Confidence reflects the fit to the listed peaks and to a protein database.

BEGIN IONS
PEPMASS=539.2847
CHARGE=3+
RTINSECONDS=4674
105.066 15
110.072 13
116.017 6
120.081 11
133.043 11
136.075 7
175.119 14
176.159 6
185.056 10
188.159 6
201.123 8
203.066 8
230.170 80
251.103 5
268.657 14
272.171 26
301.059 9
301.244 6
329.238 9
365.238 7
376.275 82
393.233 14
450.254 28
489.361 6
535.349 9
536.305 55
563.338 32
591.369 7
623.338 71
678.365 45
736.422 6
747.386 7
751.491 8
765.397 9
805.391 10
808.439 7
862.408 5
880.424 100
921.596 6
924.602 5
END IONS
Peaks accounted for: 376.275 [y1], 536.305 [y2], 268.657 [y2²⁺], 623.338 [y3], 736.422 [y4], 393.233 [b1], 450.254 [b2], 563.338 [b3], 678.365 [b4], 765.397 [b5], 880.424 [b6], 747.386 [b5-H2O], 862.408 [b6-H2O], 365.238 [a1], 535.349 [a3], 185.056 [int DS-H2O], 201.123 [int LS], 203.066 [int DS], 133.043 [imm(C(cam))], 136.075 [imm(Y)], 230.170 [tag ion]
Call: [TMT6plex]-YGLDSDLSC[Carbamidomethyl]K[TMT6plex] 99%
Modifications: a TMT 6/10/11-plex tag on the N-terminus, carbamidomethylation on C9 and a TMT 6/10/11-plex tag on K10
Chemical formula: C64[13C]8H116N14[15N]2O23S
Mass error: -0.4 ppm
Intensity explained: 78%
Bond coverage: 9 of 9
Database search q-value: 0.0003
From protein: Serpin family F member 1 (SERPINF1, A0A8C0PWC9)
Protein's organism: Canis lupus
Observed mass: 1614.832 Da
Order not shown by the fragments: none

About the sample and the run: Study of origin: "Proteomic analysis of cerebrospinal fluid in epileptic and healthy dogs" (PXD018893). Sample from Canis lupus familiaris. Proteins were subjected to digestion with trypsin. MS instrument: Q Exactive Plus.